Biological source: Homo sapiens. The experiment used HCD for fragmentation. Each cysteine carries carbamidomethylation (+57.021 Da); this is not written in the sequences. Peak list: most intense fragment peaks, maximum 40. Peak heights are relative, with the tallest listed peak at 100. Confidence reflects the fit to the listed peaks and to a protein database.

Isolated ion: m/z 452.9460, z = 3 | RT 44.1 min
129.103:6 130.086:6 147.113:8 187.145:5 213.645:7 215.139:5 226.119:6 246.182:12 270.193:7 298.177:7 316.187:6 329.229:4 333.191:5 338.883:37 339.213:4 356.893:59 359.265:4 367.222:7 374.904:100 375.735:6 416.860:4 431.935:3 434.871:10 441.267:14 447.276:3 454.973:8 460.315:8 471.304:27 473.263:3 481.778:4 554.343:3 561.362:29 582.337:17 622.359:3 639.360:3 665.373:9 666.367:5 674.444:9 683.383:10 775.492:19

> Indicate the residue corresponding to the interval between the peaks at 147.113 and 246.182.
The distance between the peaks is 99.069, which fits the residue mass of valine (V), 99.068.

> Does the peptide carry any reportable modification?
No, none.

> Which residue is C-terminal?
Lysine, i.e. K.

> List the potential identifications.
RLSPQTLTTIVK 0.99

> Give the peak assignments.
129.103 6 y1-H2O
130.086 6 y1-NH3
147.113 8 y1
187.145 5 ?
213.645 7 ?
215.139 5 ?
226.119 6 ?
246.182 12 y2
270.193 7 b2
298.177 7 LSP internal
316.187 6 TLT internal
329.229 4 a3
333.191 5 b6-H2O^2
338.883 37 ?
339.213 4 b3-H2O
356.893 59 ?
359.265 4 y3
367.222 7 ?
374.904 100 ?
375.735 6 ?
416.860 4 ?
431.935 3 ?
434.871 10 ?
441.267 14 ?
447.276 3 ?
454.973 8 ?
460.315 8 y4
471.304 27 ?
473.263 3 ?
481.778 4 ?
554.343 3 a5
561.362 29 y5
582.337 17 b5
622.359 3 ?
639.360 3 ?
665.373 9 b6-H2O
666.367 5 ?
674.444 9 y6
683.383 10 b6
775.492 19 y7

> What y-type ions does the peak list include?
y1, y2, y3, y4, y5, y6 and y7.

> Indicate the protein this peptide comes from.
Grancalcin (GCA, P28676), residues 154 to 165.